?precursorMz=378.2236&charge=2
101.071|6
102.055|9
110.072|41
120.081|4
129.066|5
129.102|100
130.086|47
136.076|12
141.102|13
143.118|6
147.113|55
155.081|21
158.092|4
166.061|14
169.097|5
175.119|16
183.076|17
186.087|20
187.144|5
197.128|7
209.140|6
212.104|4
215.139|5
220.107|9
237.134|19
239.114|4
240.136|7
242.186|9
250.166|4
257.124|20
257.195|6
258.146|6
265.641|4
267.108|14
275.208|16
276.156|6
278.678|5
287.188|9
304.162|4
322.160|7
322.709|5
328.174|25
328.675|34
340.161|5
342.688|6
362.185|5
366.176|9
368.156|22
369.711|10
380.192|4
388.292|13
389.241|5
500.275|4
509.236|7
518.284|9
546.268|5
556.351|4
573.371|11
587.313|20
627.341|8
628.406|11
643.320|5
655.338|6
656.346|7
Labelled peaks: y1 +K = 147.113, y2 +K = 275.208, y3 +I = 388.292, y5 +GQ = 573.371, y5++ = 287.188, y6++ +A = 322.709, b2 +[Gln->pyro-Glu]-QA = 183.076, b4 +GQ = 368.156, y1-H2O = 129.102, y1-NH3 = 130.086, y2-H2O = 257.195, y4-NH3++ = 250.166, y5-NH3 = 556.351, y5-NH3++ = 278.678, a2 = 155.081, a3 = 212.104, a4 = 340.161, prec-NH3++ = 369.711, AGQ internal = 257.124, Imm-Q = 101.071
Best match: [Gln->pyro-Glu]-QAGQIKK
Reliability: high
Mods: cyclisation to pyroglutamate on the N-terminus
Formula: C33H58N10O10
Monoisotopic mass: 754.4337 Da
Intensity explained: 47%
Cleavages seen: 5 of 6
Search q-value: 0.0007
Protein's organism: Mus musculus
Precursor neutral mass: 754.433 Da

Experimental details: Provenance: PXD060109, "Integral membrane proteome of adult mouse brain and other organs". Source species: Mus musculus. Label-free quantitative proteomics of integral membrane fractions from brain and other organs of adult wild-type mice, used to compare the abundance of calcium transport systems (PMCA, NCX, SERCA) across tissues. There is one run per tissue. Protein cleavage by trypsin.